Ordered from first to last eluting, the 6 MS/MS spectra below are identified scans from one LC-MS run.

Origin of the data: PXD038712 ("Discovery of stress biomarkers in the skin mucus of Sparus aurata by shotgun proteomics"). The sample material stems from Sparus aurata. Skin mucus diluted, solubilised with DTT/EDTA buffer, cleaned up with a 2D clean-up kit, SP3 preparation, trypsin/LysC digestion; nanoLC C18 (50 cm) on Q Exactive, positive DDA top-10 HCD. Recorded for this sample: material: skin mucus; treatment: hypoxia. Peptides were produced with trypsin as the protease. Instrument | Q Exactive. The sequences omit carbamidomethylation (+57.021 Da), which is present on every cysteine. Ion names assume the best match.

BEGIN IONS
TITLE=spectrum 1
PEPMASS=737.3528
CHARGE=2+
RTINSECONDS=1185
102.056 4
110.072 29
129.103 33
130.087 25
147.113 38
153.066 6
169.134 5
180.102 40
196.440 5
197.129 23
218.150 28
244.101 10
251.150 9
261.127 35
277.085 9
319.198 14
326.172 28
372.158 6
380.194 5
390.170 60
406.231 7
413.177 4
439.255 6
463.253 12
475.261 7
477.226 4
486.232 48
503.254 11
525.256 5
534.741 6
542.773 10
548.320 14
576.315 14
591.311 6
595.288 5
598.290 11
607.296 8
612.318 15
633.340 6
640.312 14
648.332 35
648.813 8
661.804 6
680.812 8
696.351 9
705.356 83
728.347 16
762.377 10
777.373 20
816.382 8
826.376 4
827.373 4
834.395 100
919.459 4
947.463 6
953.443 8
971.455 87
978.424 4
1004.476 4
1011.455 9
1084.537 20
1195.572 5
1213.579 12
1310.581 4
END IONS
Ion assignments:
147.113 y1 +K
218.150 y2 +A
319.198 y3 +T
406.231 y4 +S
463.253 y5 +G
591.311 y7 +GA
648.332 y8 +G
777.373 y9 +E
834.395 y10 +G
971.455 y11 +H
486.232 y11(2+)
1084.537 y12 +L
542.773 y12(2+)
1213.579 y13 +E
607.296 y13(2+)
680.812 y14(2+) +M[Oxidation]
261.127 b2 +LM[Oxidation]
390.170 b3 +E
503.254 b4 +L
640.312 b5 +H
826.376 b7 +GE
1011.455 b10 +GGA
534.741 b11(2+) +G
129.103 y1-H2O
130.087 y1-NH3
816.382 y10-H2O
953.443 y11-H2O
477.226 y11-H2O(2+)
1195.572 y13-H2O
598.290 y13-H2O(2+)
648.813 y14-CH4SO(2+)
197.129 b2-CH4SO
326.172 b3-CH4SO
372.158 b3-H2O
439.255 b4-CH4SO
576.315 b5-CH4SO
633.340 b6-CH4SO
762.377 b7-CH4SO
947.463 b10-CH4SO
1004.476 b11-CH4SO
475.261 a4
612.318 a5
705.356 precursor-CH4SO(2+)
728.347 precursor-H2O(2+)
251.150 int(LH)
277.085 int(M[Oxidation]E)
380.194 int(ELH)
102.056 imm E
110.072 imm H
827.373 b7 13C
First choice: LM[Oxidation]ELHGEGGAGSTAK (confident)
Modified residues: oxidation on M2 | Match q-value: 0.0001 | Order not fixed by the main ion series: G9-A10

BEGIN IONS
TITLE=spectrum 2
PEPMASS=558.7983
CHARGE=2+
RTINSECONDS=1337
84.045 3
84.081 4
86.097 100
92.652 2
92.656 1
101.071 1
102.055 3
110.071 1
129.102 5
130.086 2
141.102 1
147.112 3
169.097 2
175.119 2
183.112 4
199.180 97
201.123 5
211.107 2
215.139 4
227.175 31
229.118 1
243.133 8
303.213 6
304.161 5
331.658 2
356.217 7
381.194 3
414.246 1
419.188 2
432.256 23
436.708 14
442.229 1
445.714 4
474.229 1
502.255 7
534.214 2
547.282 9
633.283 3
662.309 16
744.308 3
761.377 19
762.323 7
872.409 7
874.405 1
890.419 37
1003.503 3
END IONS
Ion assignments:
147.112 y1 +K
303.213 y2 +R
432.256 y3 +E
547.282 y4 +D
662.309 y5 +D
331.658 y5(2+)
761.377 y6 +V
381.194 y6(2+)
890.419 y7 +E
445.714 y7(2+)
1003.503 y8 +I
502.255 y8(2+)
227.175 b2 +LI
356.217 b3 +E
129.102 y1-H2O
130.086 y1-NH3
414.246 y3-H2O
872.409 y7-H2O
436.708 y7-H2O(2+)
199.180 a2
201.123 int(EV-CO)
211.107 int(EV-H2O)
215.139 int(IE-CO)
229.118 int(EV)
243.133 int(IE)
84.045 imm E-H2O
84.081 imm K-NH3
86.097 imm L/I
102.055 imm E
First choice: LIEVDDERK (confident)
Modified residues: none | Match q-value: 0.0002 | Order not fixed by the main ion series: none

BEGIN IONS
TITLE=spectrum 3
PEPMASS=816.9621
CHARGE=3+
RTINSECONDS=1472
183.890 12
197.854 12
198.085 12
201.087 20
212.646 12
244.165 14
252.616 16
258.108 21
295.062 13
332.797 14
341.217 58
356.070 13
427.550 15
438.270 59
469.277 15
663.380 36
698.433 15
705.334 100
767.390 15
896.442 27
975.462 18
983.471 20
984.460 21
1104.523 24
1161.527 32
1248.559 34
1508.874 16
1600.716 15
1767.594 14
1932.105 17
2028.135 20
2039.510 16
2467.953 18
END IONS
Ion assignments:
244.165 y2 +PK
341.217 y3 +P
438.270 y4 +P
767.390 y7 +EEA
896.442 y8 +E
983.471 y9 +S
201.087 b2 +AE
First choice: AEESDDDDDDDDESEEEAPPPK (fairly confident)
Modified residues: none | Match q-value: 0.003 | Order not fixed by the main ion series: A1-E2, E3-E13, E16-A18, P21-K22

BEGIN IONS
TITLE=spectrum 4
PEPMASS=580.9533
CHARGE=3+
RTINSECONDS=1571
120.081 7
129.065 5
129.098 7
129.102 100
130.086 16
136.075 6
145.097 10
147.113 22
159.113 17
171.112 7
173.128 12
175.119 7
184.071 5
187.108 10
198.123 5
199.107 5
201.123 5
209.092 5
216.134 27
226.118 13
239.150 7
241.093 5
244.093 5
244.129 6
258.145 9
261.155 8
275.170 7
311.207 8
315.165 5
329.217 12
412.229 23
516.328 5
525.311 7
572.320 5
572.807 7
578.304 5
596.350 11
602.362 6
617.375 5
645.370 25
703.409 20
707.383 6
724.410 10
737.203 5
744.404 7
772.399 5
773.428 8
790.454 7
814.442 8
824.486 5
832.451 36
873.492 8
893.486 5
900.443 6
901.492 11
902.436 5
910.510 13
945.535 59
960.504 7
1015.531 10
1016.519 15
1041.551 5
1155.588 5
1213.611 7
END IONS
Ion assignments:
147.113 y1 +K
275.170 y2 +Q
412.229 y3 +H
525.311 y4 +I
596.350 y5 +A
724.410 y6 +Q
910.510 y8 +SV
1041.551 y9 +M
1155.588 y11 +GG
578.304 y11(2+)
187.108 b2 +VS
244.129 b3 +G
129.102 y1-H2O
130.086 y1-NH3
258.145 y2-NH3
707.383 y6-NH3
893.486 y8-NH3
226.118 b3-H2O
159.113 a2
216.134 a3
315.165 int(SVQ)
First choice: VSGGGGGGGGGMSVQAIHQK (confident)
Modified residues: none | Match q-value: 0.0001 | Order not fixed by the main ion series: V1-S2, S13-V14

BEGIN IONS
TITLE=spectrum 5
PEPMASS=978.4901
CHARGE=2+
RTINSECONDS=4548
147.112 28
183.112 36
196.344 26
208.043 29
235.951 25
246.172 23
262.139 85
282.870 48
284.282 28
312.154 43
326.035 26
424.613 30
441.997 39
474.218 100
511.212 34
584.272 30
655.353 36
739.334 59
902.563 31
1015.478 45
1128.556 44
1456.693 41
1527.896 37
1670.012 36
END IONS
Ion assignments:
147.112 y1 +K
262.139 y2 +D
474.218 y4 +PD
739.334 y6 +HQ
1015.478 y8 +LY
1128.556 y9 +I
1456.693 y12 +NDV
584.272 y5-H2O
183.112 b2-H2O
312.154 b3-H2O
First choice: VTEGLNDVILYHQPDDK (fairly confident)
Modified residues: none | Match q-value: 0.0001 | Order not fixed by the main ion series: V1-L5, N6-V8, L10-Y11, H12-Q13, P14-D15

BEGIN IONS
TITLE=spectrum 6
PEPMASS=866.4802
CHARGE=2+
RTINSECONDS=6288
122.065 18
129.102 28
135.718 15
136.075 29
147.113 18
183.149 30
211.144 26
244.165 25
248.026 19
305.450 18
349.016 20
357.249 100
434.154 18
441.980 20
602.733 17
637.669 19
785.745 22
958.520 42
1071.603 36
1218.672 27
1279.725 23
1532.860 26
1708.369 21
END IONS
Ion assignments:
147.113 y1 +K
357.249 y3 +PL
958.520 y10
1071.603 y11 +I
1218.672 y12 +F
211.144 b2 +LP
129.102 y1-H2O
183.149 a2
First choice: LPTTTFIGGSESALPLK (fairly confident)
Modified residues: none | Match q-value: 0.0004 | Order not fixed by the main ion series: L1-P2, G8-L14, P15-L16